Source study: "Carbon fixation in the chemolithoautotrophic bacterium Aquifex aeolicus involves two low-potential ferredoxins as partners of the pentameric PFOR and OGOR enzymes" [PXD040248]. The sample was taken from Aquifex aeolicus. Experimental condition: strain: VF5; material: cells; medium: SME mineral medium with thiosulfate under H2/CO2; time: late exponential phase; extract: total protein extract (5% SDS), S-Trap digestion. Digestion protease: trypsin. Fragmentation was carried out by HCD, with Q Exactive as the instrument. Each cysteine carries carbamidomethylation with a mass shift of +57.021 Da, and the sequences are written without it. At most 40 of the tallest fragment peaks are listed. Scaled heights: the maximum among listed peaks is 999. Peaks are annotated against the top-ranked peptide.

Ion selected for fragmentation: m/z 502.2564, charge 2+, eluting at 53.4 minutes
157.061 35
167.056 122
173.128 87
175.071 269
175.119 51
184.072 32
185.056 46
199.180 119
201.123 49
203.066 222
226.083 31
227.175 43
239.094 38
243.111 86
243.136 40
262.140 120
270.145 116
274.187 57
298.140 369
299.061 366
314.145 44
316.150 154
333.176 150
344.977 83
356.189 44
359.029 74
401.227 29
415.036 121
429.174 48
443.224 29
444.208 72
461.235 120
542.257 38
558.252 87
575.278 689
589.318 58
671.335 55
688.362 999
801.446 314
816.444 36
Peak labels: y2 at 262.140; y3 at 333.176; y4 at 461.235; y5 at 575.278; y6 at 688.362; y7 at 801.446; y7^2 at 401.227; b2 at 203.066; b3 at 316.150; b6 at 671.335; y4-18 at 443.224; y4-17 at 444.208; y5-17 at 558.252; b2-18 at 185.056; b3-18 at 298.140; a2 at 175.071; int. SL-28 at 173.128; int. LL-28 at 199.180; int. SL at 201.123; int. LL at 227.175; int. NQ at 243.111; int. NQA at 314.145; int. NQAD at 429.174
Match: DSLLNQADK
Reliability: very high
Lower-ranked matches: none in contention
Molecular formula: C41H70N12O17; Error: +0.1 ppm; Cleavages seen: 6 of 8; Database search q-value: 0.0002; Protein: Glutamine synthetase (glnA, O66514); Taxon: Aquifex aeolicus; Residues the ladder does not order: D1-S2, D8-K9